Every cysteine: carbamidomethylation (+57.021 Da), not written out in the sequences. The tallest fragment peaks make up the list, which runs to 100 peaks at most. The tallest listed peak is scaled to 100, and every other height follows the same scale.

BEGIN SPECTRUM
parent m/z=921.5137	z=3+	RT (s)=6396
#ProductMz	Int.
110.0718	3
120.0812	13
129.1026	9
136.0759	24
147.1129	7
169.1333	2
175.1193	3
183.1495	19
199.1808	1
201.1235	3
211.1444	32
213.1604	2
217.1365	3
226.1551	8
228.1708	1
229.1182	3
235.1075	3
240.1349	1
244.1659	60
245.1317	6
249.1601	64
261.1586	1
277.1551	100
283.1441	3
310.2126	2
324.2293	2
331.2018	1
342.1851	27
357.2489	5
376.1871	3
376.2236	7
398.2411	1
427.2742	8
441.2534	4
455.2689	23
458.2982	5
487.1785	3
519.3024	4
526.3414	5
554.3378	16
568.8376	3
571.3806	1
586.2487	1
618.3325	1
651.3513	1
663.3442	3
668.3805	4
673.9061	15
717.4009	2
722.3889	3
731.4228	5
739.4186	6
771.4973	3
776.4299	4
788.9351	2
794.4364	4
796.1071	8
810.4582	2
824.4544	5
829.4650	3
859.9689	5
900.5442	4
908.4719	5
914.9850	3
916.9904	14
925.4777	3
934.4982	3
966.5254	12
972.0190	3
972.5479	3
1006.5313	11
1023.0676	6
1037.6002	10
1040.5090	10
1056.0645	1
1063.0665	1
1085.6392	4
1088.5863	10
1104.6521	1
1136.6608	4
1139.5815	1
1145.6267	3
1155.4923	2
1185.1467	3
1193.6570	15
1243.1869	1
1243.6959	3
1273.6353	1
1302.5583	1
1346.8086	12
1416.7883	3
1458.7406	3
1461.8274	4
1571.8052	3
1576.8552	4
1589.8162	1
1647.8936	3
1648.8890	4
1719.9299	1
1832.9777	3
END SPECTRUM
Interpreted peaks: 147.1129 y1 +K, 244.1659 y2 +P, 357.2489 y3 +I, 458.2982 y4 +T, 571.3806 y5 +L, 771.4973 y7 +SL, 900.5442 y8 +E, 1037.6002 y9 +H, 519.3024 y9^2, 1136.6608 y10 +V, 568.8376 y10^2, 1346.8086 y12 +PL, 673.9061 y12^2, 1461.8274 y13 +D, 731.4228 y13^2, 1576.8552 y14 +D, 788.9351 y14^2, 1647.8936 y15 +A, 824.4544 y15^2, 859.9689 y16^2 +A, 1832.9777 y17 +N, 916.9904 y17^2, 966.5254 y18^2 +V, 1023.0676 y19^2 +L, 1088.5863 y20^2 +M, 1193.6570 y22^2 +PL, 796.1071 y22^3, 1243.1869 y23^2 +V, 277.1551 b2 +IY, 376.2236 b3 +V, 717.4009 b6 +PLM, 129.1026 y1-H2O, 226.1551 y2-H2O, 908.4719 y17-NH3^2, 1185.1467 y22-NH3^2, 455.2689 b4-H2O, 249.1601 a2, 183.1495 int(PL-CO), 201.1235 int(SL), 211.1444 int(PL), 213.1604 int(LV), 217.1365 int(LM-CO), 245.1317 int(LM), 310.2126 int(VPL), 342.1851 int(PLM), 398.2411 int(LVNA), 441.2534 int(VPLM), 554.3378 int(PLMLV), 663.3442 int(PLVHES), 668.3805 int(PLMLVN), 110.0718 H immonium, 136.0759 Y immonium, 1243.6959 y23^2 iso1, 1648.8890 y15 iso1
Candidate peptides:
1) IYVPLMLVNAADDPLVHESLLTIPK with an M+1 precursor (confidence 0.90)
PTMs: none | Formula: C128H209N29O36S | Calculated monoisotopic mass: 2760.5136 Da | Backbone bonds with an ion: 20 of 24 | Organism: Homo sapiens | Neutral mass: 2761.519 Da (M+1 peak) | Residues whose order the peaks leave open: I1-Y2, P4-L5, P14-L15, S19-L20

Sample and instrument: Material from Homo sapiens was analysed. Sample conditions: material: bladder tissue; method: LC-MS/MS, Q Exactive HF. Digestion of the proteins employed trypsin. The spectra were recorded with HCD fragmentation.